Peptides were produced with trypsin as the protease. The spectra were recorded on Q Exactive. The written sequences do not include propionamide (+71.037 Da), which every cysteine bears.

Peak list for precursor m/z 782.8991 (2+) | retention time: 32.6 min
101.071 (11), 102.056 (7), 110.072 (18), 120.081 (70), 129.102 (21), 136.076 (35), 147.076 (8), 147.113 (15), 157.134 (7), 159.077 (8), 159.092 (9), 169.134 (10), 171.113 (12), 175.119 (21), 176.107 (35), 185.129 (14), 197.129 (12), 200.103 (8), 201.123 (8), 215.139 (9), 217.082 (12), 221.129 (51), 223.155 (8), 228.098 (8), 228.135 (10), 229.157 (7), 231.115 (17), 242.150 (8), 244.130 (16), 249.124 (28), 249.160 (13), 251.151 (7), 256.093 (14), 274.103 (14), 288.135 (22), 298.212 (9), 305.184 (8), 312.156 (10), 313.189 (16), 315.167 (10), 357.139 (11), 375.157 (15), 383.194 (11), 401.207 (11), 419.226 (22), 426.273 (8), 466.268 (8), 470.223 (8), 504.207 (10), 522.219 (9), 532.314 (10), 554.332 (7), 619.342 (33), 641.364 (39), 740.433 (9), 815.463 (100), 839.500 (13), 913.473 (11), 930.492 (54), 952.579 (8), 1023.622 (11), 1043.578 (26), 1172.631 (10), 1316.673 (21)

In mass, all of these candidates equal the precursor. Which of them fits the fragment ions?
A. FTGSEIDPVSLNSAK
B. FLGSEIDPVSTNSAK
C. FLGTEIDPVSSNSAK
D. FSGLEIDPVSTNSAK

A. The counts of b and y ions that match are 12 for A, 3 for B, 3 for C and 3 for D.

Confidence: secure, 99%
Peak labels: 147.113 is y1, 305.184 is y3, 419.226 is y4, 532.314 is y5, 619.342 is y6, 815.463 is y8, 930.492 is y9, 1043.578 is y10, 1172.631 is y11, 1316.673 is y13, 249.124 is b2, 522.219 is b5, 129.102 is y1-H2O, 201.123 is y2-NH3, 913.473 is y9-NH3, 231.115 is b2-H2O, 288.135 is b3-H2O, 504.207 is b5-H2O, 221.129 is a2, 159.077 is internal TG, 169.134 is internal PV-CO, 197.129 is internal PV, 217.082 is internal SE, 228.135 is internal LN, 256.093 is internal GSE-H2O, 274.103 is internal GSE, 312.156 is internal DPV, 102.056 is immonium E, 120.081 is immonium F
Probable second peptide in the scan: VASGVQAIVVPGSGPVK [z=2] - 171.113 is b2, 315.167 is b4, 641.364 is y7, 740.433 is y8, 839.500 is y9, 952.579 is y10, 1023.622 is y11